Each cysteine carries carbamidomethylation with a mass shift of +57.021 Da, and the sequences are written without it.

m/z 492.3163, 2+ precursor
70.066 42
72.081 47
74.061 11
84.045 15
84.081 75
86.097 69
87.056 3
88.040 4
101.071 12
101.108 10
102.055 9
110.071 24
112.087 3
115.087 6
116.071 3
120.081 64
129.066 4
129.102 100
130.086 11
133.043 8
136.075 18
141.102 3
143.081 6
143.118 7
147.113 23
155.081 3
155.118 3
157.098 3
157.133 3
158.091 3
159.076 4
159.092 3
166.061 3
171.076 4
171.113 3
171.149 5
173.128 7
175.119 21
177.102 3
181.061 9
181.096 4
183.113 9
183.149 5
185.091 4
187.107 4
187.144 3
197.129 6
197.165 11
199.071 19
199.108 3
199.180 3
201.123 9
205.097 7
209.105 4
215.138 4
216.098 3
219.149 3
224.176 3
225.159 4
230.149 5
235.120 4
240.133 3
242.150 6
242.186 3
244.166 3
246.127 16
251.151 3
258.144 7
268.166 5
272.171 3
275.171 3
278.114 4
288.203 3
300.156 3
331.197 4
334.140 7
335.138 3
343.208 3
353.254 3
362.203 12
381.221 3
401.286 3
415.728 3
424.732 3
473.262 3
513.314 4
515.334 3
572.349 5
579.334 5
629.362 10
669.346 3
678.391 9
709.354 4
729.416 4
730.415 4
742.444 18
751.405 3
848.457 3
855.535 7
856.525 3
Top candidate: KLLGPISQK (99%)
Mods: none
Mass error: +0.5 ppm
Intensity explained: 45%
Bonds covered: 6 of 8
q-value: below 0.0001
Organism: Homo sapiens
Precursor neutral mass: 982.618 Da
Residues the ladder does not order: G4-I6
Matched peaks: 147.113 is y1, 275.171 is y2, 362.203 is y3, 629.362 is y6, 742.444 is y7, 855.535 is y8, 242.186 is b2, 129.102 is y1-H2O, 130.086 is y1-NH3, 258.144 is y2-NH3, 224.176 is b2-H2O, 225.159 is b2-NH3, 101.108 is a1, 268.166 is internal LGP, 70.066 is immonium P, 84.045 is immonium Q-NH3, 84.081 is immonium K-NH3, 86.097 is immonium L/I, 101.071 is immonium Q

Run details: Taxonomy: Homo sapiens. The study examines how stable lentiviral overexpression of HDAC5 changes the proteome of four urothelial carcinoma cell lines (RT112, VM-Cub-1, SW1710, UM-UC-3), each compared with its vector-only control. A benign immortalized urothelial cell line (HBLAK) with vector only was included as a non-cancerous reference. The sample: strain: RT-112; material: cultured cells; genotype: HDAC5 overexpression (lentiviral); health: urothelial carcinoma; medium: DMEM GlutaMAX with 10% fetal calf serum. Cleavage enzyme: trypsin. Note that the data were acquired on Q Exactive with HCD fragmentation.